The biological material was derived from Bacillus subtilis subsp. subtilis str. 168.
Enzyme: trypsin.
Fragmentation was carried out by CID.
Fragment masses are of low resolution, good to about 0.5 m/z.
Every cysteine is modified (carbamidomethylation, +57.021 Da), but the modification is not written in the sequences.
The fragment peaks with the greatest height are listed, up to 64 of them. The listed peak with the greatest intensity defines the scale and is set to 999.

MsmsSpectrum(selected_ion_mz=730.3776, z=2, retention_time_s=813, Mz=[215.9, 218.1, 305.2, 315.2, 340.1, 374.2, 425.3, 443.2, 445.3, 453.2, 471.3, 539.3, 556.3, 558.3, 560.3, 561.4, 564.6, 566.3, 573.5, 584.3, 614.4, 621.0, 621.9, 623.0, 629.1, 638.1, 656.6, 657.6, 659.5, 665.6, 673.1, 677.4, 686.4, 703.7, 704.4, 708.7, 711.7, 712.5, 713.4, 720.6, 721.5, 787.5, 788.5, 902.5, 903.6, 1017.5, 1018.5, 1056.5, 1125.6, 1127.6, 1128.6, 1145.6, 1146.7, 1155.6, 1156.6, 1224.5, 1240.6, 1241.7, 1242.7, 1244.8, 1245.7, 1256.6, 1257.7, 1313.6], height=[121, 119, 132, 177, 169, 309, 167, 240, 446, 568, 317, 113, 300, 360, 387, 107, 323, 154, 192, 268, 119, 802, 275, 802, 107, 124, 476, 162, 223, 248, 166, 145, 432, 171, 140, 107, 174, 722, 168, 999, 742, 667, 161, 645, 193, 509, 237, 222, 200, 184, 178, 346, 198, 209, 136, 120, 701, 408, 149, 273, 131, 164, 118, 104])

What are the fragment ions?
- y3, 305.2
- b3, 315.2
- b4-H2O, 425.3
- b4, 443.2
- b5, 558.3
- y5, 560.3
- y5 13C, 561.4
- y10++, 573.5
- y11++, 623.0
- y6, 659.5
- y7, 787.5
- y7 13C, 788.5
- y8, 902.5
- y8 13C, 903.6
- y9, 1017.5
- y9 13C, 1018.5
- b9, 1056.5
- y10-H2O or a10, 1127.6
- y10, 1145.6
- y10 13C, 1146.7
- b10, 1155.6
- b10 13C, 1156.6
- y11, 1244.8
- y11 13C, 1245.7
- b11, 1256.6
- b11 13C, 1257.7
- b12, 1313.6

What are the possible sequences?
SQVQDDQVRVTGK
Match probability: 99%

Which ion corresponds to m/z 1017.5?
The peak at m/z 1017.5 belongs to y9, i.e. the last 9 residues (DDQVRVTGK), charge 1+.